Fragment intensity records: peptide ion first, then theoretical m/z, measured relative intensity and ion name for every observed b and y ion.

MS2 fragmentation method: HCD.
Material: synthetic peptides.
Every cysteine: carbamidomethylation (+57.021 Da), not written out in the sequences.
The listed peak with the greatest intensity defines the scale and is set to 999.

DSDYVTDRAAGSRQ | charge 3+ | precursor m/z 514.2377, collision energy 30
203.066 180 b2+
318.093 130 b3+
481.157 20 b4+
481.244 330 y9++
530.778 719 y10++
612.310 849 y11++
669.823 999 y12++
713.339 80 y13++

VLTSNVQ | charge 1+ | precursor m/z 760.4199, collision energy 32
147.076 930 y1+
213.160 982 b2+
246.145 896 y2+
314.207 568 b3+
360.188 207 y3+
401.239 121 b4+
447.220 276 y4+
515.282 999 b5+
548.267 224 y5+
614.351 930 b6+

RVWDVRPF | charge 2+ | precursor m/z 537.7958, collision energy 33
256.177 80 b2+
263.139 250 y2+
406.730 220 b6++
419.240 20 y3+
442.256 30 b3+
455.256 20 b7++
518.309 929 y4+
557.283 999 b4+
633.336 30 y5+
656.352 60 b5+
819.415 90 y6+
918.483 70 y7+

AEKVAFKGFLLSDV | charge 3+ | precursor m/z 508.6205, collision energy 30
118.086 999 y1+
201.087 230 b2+
233.113 759 y2+
320.145 140 y3+
329.182 160 b3+
416.240 20 b8++
428.250 490 b4+
433.229 20 y4+
489.774 80 b9++
499.287 290 b5+
546.313 430 y5+
602.858 210 b11++
646.356 300 b6+
703.888 569 b13++
774.451 70 b7+
831.472 30 b8+
978.541 80 b9+
1091.625 140 b10+

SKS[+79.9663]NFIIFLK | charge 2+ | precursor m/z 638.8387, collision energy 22
147.113 480 y1+
216.134 999 b2+
260.197 430 y2+
383.133 80 b3+
407.265 989 y3+
497.176 60 b4+
509.244 50 b8++
520.349 619 y4+
595.323 180 y9++
633.433 270 y5+
644.244 130 b5+
757.328 320 b6+
780.502 120 y6+
870.412 629 b7+
894.545 210 y7+
1017.481 300 b8+
1061.543 799 y8+
1130.565 350 b9+

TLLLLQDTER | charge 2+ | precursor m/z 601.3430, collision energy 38
175.119 210 y1+
215.139 999 b2+
304.162 40 y2+
328.223 310 b3+
405.209 350 y3+
441.307 30 b4+
520.236 160 y4+
648.295 370 y5+
761.379 689 y6+
874.463 559 y7+
987.547 460 y8+

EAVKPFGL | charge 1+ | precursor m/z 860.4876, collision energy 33
189.123 20 y2+
201.087 599 b2+
300.155 270 b3+
336.192 160 y3+
428.250 60 b4+
433.245 999 y4+
525.303 120 b5+
561.340 430 y5+
660.408 50 y6+
672.372 60 b6+
729.393 30 b7+

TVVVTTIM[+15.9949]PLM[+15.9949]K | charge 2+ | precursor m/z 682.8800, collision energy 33
147.113 20 y1+
201.123 999 b2+
294.148 100 y2+
300.192 519 b3+
382.706 20 y6++
399.260 50 b4+
407.232 20 y3+
483.754 10 y8++
500.308 10 b5+
504.285 539 y4+
651.320 170 y5+
764.404 100 y6+
865.452 130 y7+
966.500 280 y8+
1065.568 120 y9+
1164.637 60 y10+

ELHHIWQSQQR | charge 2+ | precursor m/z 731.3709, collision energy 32
175.119 100 y1+
303.178 30 y2+
380.193 539 b3+
431.236 30 y3+
517.252 250 b4+
518.268 180 y4+
541.778 270 y8++
610.308 390 y9++
630.336 140 b5+
646.327 170 y5+
666.850 50 y10++
816.415 30 b6+
832.406 999 y6+
944.474 20 b7+
945.490 789 y7+
1082.549 739 y8+
1219.608 40 y9+

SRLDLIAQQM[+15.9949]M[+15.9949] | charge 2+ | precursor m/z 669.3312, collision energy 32
166.053 470 y1+
244.140 50 b2+
313.089 689 y2+
349.713 10 b6++
357.224 20 b3+
385.232 40 b7++
441.147 230 y3+
449.261 40 b8++
472.251 390 b4+
513.291 50 b9++
569.206 60 y4+
585.336 549 b5+
586.808 60 b10++
640.243 160 y5+
698.420 999 b6+
753.327 30 y6+
769.457 589 b7+
897.515 609 b8+
1025.574 380 b9+
1172.609 90 b10+